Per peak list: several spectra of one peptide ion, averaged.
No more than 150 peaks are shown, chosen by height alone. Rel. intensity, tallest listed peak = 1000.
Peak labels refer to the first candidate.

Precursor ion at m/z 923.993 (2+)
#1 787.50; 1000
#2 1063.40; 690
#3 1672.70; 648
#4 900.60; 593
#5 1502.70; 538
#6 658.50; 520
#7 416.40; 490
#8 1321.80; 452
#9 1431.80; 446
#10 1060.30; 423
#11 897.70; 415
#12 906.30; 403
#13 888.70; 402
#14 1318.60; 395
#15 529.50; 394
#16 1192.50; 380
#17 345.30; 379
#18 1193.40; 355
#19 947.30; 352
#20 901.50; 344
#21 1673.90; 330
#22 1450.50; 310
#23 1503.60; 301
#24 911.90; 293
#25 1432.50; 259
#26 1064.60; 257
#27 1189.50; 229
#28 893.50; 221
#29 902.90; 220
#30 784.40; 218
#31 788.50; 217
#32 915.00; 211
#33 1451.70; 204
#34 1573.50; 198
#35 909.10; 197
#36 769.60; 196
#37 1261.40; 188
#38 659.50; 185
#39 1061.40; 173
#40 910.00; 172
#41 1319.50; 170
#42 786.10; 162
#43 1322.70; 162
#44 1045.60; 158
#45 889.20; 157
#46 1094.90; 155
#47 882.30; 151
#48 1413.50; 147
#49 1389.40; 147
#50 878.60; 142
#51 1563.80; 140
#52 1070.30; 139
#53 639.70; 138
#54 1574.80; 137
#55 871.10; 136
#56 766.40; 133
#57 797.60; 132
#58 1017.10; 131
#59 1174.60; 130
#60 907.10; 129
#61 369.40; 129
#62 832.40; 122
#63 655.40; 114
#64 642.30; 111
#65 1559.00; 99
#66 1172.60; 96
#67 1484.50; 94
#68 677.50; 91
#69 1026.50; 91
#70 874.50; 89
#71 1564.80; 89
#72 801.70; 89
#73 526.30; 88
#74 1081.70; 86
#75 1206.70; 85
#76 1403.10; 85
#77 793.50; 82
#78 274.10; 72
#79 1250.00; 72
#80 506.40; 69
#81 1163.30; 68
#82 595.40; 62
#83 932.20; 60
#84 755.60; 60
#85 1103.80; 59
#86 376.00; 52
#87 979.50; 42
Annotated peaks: 274.10 y2, 345.30 y3, 369.40 a4, 416.40 y4, 526.30 b5, 529.50 y5, 655.40 b6, 658.50 y6, 659.50 y6+i, 766.40 b7-18, 784.40 b7, 787.50 y7, 788.50 y7+i, 900.60 y8, 901.50 y8+i, 915.00 parent-18(2+), 947.30 b8, 1045.60 y9-18, 1063.40 y9, 1064.60 y9+i, 1174.60 y10-18, 1189.50 b10, 1192.50 y10, 1193.40 y10+i, 1318.60 b11, 1319.50 b11+i, 1321.80 y11, 1322.70 y11+i, 1431.80 b12, 1450.50 y12, 1451.70 y12+i, 1502.70 b13, 1503.60 b13+i, 1563.80 y13, 1564.80 y13+i, 1672.70 b15
Best candidate: IGILEEEYIEELAAVR
Estimated probability: 0.99
Bonds covered: 13 of 15 | Protein match: Eukaryotic translation initiation factor 2-alpha kinase 2 (hri2, Q9UTE5) | Species: Schizosaccharomyces pombe

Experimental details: The sample was sourced from Schizosaccharomyces pombe. Fragmentation was carried out by CID. Fragment m/z values are accurate only to about 0.5.